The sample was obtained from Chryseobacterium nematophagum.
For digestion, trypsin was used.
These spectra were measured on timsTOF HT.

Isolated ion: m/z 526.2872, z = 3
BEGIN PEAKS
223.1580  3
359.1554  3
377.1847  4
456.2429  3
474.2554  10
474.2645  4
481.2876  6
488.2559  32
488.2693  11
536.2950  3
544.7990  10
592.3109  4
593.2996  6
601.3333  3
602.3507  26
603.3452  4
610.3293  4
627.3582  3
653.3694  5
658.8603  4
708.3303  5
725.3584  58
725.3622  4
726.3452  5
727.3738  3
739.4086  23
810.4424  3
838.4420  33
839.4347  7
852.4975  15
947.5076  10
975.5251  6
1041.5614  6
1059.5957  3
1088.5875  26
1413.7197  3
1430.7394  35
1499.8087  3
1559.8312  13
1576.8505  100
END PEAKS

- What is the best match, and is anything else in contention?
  {"RPVQEDLHLINDK": 0.99}

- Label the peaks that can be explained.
  y3-NH3: 359.1554
internal-LIND: 456.2429
y12 3+: 474.2554
b4: 481.2876
b8 2+: 488.2559
b9 2+: 544.7990
b5-NH3: 593.2996
b10 2+: 601.3333
y5: 602.3507
b5: 610.3293
b6-NH3: 708.3303
b6: 725.3584
y6: 739.4086
a7: 810.4424
b7: 838.4420
y7: 852.4975
b9: 1088.5875
b12-NH3: 1413.7197
b12: 1430.7394
parent: 1576.8505